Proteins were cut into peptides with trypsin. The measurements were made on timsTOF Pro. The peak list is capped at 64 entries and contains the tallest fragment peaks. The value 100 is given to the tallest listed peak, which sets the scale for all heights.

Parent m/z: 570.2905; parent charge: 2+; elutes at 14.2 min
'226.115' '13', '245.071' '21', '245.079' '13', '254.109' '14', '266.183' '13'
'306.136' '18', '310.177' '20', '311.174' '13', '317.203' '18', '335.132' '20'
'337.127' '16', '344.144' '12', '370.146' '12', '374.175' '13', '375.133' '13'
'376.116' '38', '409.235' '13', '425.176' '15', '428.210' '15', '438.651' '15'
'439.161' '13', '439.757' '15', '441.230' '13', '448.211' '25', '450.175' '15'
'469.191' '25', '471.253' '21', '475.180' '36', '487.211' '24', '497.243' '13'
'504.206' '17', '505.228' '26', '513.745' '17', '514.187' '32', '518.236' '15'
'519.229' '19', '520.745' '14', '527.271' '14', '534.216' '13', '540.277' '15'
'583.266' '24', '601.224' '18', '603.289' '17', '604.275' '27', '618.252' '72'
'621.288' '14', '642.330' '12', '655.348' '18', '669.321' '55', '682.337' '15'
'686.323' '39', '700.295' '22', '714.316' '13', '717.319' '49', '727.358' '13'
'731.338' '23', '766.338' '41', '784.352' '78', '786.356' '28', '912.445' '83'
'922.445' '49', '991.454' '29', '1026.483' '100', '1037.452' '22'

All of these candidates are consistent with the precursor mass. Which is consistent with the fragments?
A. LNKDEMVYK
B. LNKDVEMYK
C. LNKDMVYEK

A, LNKDEMVYK.

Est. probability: 99%
Annotation: 310.18 -> y2+, 409.24 -> y3+, 540.28 -> y4+, 669.32 -> y5+, 784.35 -> y6+, 912.45 -> y7+, 1026.48 -> y8+, 513.75 -> y8++, 471.25 -> b4+, 731.34 -> b6+, 497.24 -> b8++, 766.34 -> y6-H2O+, 448.21 -> y7-NH3++, 505.23 -> y8-NH3++, 583.27 -> b5-NH3+, 714.32 -> b6-NH3+, 376.12 -> int. DEM, 475.18 -> int. DEMV, 487.21 -> int. NKDE, 504.21 -> int. KDEM